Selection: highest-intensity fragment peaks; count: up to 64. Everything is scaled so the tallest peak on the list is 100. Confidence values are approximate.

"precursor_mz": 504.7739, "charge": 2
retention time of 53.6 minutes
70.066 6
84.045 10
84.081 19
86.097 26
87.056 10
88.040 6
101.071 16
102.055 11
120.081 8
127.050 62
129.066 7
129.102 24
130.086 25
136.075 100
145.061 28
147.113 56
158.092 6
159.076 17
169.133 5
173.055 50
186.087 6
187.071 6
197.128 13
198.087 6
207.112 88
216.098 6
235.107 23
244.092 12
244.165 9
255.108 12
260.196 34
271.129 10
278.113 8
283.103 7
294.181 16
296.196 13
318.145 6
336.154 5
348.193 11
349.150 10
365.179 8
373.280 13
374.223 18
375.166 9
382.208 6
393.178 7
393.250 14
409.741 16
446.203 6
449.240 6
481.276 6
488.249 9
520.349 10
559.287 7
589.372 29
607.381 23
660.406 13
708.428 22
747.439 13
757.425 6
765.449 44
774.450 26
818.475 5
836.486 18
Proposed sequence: GDAGTSFIIK
Estimated confidence: 90%
Modifications: none; Chemical formula: C45H73N11O15; Calculated mass: 1007.5288 Da; Mass error: +4.4 ppm; Matched intensity: 63%; Cleavages seen: 8 of 9; Protein match: Carboxy-processing protease (PBR_0012, D8DXI2); Measured neutral mass: 1007.533 Da; Order not shown by the fragments: G1-D2
Fragment ions: y1+ = 147.113, y2+ = 260.196, y3+ = 373.280, y4+ = 520.349, y5+ = 607.381, y6+ = 708.428, y7+ = 765.449, y8+ = 836.486, b2+ = 173.055, b3+ = 244.092, y1-H2O+ = 129.102, y1-NH3+ = 130.086, y5-H2O+ = 589.372, y7-H2O+ = 747.439, y7-H2O++ = 374.223, y8-H2O+ = 818.475, y8-H2O++ = 409.741, b4-H2O+ = 283.103, a2+ = 145.061, a3+ = 216.098, AG-CO internal = 101.071, AG internal = 129.066, GT internal = 159.076, DA internal = 187.071, SF-CO internal = 207.112, SF internal = 235.107, TSF-H2O internal = 318.145, TSF internal = 336.154, SFI internal = 348.193, GTSF internal = 393.178, TSFI internal = 449.240, imm. K-NH3 = 84.081, imm. L/I = 86.097, imm. D = 88.040, imm. F = 120.081

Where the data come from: Species of origin: Segatella baroniae B14. Recorded for this sample: strain: B14; material: cells; medium: M2-B. Proteolytic enzyme: trypsin. Tandem mass spectra were obtained on Q Exactive HF by means of HCD fragmentation.